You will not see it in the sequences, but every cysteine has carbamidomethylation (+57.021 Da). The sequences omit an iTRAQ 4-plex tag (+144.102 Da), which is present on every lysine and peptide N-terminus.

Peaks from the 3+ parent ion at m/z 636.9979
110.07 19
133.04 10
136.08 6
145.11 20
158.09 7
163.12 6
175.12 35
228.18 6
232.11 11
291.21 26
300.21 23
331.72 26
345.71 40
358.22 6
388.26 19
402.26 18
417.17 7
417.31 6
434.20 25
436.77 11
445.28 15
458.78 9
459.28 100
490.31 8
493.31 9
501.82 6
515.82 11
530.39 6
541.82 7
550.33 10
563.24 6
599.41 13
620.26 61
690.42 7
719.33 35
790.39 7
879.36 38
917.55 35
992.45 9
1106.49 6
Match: KLCLNICVGESGDR
Probability correct: 99%
PTMs: only the fixed ones | Monoisotopic mass: 1907.9801 Da | Bond coverage: 11 of 13 | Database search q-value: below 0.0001 | Protein's organism: Mus musculus | Stretches of unproven order: S11-D13
Marked peaks: 459.28 -> b5^2+, 620.26 -> y6, 345.71 -> b3^2+, 879.36 -> y8, 719.33 -> y7, 917.55 -> b5, 175.12 -> y1, 434.20 -> y4, 145.11 -> intact tag, 402.26 -> b4^2+, 515.82 -> b6^2+, 133.04 -> immonium C(cam), 992.45 -> y9, 158.09 -> y1-NH3, 690.42 -> b3, 417.17 -> y4-NH3, 563.24 -> y5, 417.31 -> b1, 1106.49 -> y10, 530.39 -> b2

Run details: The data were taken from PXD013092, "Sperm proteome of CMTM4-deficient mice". Sample from Mus musculus. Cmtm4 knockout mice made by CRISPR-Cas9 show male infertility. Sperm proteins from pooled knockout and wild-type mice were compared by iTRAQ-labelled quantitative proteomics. The sample: material: sperm; itraq mix: Cmtm4 knockout and wild type. Cleaved with trypsin. The instrument used was Q Exactive.